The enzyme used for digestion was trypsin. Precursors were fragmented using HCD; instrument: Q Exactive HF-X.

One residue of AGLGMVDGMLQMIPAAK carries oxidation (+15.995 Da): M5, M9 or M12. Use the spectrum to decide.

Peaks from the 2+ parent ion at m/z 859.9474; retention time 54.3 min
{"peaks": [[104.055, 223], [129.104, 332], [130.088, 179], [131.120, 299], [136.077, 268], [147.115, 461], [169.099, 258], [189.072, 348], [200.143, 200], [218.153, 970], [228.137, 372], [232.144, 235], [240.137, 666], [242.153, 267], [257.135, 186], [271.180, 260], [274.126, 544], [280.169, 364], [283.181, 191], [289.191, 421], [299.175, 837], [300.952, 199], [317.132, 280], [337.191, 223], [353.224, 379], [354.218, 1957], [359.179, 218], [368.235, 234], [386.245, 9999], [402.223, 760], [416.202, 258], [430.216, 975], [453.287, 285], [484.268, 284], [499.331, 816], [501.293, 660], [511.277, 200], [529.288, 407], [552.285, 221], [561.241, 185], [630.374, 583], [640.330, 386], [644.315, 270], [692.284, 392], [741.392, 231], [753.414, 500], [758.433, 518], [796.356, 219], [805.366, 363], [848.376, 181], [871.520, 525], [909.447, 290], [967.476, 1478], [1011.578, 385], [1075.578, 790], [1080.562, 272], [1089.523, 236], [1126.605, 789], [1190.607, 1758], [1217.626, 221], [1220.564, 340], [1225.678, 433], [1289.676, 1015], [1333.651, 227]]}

Judged by y6 at 630.374, y7 at 758.433 and y8 at 871.520, the fit is to M9 and not to M12. Judged by b5 at 430.216, y11 at 1190.607 and y12 at 1289.676, the fit is to M9 and not to M5. The site is M9, that is, AGLGMVDGM[+15.9949]LQMIPAAK.

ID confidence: 99%
Peak identities: y4 (386.245); y11 (1190.607); y12 (1289.676); b5 (430.216); y2 (218.153); b4 (299.175); y5 (499.331); y10 (1075.578); y11-64 (1126.605); a5 (402.223); internal PAA (240.137); a6 (501.293); y6 (630.374); y8 (871.520); y7 (758.433); y1 (147.115); y12-64 (1225.678); y3 (289.191); b6 (529.288); y10-64 (1011.578); internal IPAA (353.224); internal GLG (228.137); internal GM (189.072); b12 (1220.564); y1-18 (129.104); b7 (644.315); b3 (242.153); y3-18 (271.180); internal PA (169.099); b11 (1089.523); y4-18 (368.235); b13 (1333.651); immonium M (104.055); internal GLGM (359.179); y2-18 (200.143); b6-18 (511.277); b9 (848.376); y1-17 (130.088)